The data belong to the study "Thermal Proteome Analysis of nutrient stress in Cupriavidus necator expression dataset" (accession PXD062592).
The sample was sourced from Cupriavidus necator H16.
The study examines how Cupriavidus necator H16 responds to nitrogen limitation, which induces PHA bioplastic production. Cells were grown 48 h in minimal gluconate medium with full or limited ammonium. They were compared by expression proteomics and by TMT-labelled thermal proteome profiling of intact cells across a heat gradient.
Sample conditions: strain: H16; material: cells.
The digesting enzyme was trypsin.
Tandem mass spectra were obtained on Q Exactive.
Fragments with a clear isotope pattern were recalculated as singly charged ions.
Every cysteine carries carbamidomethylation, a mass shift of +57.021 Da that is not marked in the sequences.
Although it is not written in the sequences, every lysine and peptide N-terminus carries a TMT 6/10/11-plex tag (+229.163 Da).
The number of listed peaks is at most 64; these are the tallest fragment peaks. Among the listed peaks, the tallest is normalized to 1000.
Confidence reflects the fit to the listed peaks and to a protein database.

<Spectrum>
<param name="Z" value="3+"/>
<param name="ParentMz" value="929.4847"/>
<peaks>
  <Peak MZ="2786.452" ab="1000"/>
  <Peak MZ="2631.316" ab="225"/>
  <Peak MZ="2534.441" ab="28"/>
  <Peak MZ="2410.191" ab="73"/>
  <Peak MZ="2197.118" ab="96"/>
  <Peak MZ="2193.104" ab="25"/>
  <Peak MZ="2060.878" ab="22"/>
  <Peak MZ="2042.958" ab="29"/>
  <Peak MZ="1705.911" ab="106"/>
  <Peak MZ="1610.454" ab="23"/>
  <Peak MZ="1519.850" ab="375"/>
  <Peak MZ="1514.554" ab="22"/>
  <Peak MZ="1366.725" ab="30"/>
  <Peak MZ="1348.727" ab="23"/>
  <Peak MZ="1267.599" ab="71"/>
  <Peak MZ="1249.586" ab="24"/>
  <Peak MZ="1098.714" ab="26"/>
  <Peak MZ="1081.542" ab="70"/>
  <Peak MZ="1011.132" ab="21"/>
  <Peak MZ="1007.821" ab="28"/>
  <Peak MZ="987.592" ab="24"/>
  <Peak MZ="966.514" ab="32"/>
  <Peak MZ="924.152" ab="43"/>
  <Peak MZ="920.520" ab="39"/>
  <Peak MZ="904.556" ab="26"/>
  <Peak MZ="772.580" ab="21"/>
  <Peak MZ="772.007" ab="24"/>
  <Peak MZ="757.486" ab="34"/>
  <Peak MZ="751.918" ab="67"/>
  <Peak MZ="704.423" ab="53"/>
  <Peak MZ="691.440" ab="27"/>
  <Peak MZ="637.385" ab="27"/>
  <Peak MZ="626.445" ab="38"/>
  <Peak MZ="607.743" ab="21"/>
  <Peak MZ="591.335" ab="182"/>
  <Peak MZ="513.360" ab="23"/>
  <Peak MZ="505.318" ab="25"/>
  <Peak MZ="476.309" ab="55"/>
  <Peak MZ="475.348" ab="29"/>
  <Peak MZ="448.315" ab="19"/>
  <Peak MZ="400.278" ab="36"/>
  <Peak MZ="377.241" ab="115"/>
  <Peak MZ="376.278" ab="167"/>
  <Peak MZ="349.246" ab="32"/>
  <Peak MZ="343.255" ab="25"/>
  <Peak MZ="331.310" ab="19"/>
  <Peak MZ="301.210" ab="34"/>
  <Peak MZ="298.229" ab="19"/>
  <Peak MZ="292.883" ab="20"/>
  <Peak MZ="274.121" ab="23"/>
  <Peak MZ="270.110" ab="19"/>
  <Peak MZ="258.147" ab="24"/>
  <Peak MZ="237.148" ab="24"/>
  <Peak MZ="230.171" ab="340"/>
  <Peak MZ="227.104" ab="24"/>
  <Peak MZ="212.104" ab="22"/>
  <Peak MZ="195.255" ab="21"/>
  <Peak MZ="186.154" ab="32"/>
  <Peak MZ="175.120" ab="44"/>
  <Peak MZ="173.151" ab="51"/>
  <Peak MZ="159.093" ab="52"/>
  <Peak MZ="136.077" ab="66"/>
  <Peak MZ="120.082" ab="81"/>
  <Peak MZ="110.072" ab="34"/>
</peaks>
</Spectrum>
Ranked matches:
- FVDLFDDADQREGVNAFLEK | 90%
Modifications: only the fixed ones; Formula: C120[13C]8H194N28[15N]2O39; Calculated monoisotopic mass: 2785.4329 Da; Backbone bonds with an ion: 9 of 19; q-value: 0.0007; Source protein: 3-Hydroxybutyryl-CoA dehydratase (crt, Q0K1Z4); Order not shown by the fragments: F5-D6, A8-D9, Q10-L18
Peak annotations: {"120.08": "immonium F", "230.17": "cleaved tag", "349.25": "a1+", "376.28": "y1+", "377.24": "b1+", "448.32": "a2+", "476.31": "b2+", "505.32": "y2+", "591.34": "b3+", "704.42": "b4+", "751.92": "y11-NH3++", "966.51": "b6+", "1081.54": "b7+", "1249.59": "b9-H2O+", "1267.60": "b9+", "1519.85": "y11+", "1705.91": "y13+", "2410.19": "y19+", "2786.45": "precursor+"}